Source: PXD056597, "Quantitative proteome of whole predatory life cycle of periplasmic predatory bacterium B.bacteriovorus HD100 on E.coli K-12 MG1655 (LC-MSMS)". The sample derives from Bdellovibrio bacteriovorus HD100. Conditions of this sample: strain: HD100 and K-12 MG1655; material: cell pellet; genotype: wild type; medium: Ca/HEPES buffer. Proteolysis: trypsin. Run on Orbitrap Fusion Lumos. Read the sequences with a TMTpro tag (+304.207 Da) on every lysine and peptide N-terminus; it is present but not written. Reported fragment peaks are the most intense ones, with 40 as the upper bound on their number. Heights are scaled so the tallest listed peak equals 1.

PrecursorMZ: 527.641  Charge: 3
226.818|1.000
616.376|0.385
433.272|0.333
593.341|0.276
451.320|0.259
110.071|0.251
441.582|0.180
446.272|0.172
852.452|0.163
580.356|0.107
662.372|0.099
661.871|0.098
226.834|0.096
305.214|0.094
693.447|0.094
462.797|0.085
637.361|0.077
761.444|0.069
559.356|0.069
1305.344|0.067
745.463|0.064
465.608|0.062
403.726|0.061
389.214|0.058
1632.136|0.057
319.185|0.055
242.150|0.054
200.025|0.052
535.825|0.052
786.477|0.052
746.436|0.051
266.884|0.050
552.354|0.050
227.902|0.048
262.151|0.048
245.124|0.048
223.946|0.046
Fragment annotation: 262.15 y2 +SR, 446.27 y4 +AL, 559.36 y5 +L, 616.38 y6 +G, 786.48 y8 +GL, 433.27 b1 +Q, 637.36 b3 +FG, 852.45 b6 +GTG, 245.12 y2-NH3, 242.15 int. GLA, 305.21 intact tag
Potential peptides:
#1 QFGGTGLGLALSR | almost certain
Formula: C64[13C]7H118N18[15N]2O20; Theoretical neutral mass: 1579.9007 Da; Share of listed intensity explained: 31%; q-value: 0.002; From protein: histidine kinase (Bd1828, Q6MM20); Position in protein: 535-547; Measured neutral mass: 1579.901 Da; Order taken from the database: F2-G3, G4-T5, A10-L11, S12-R13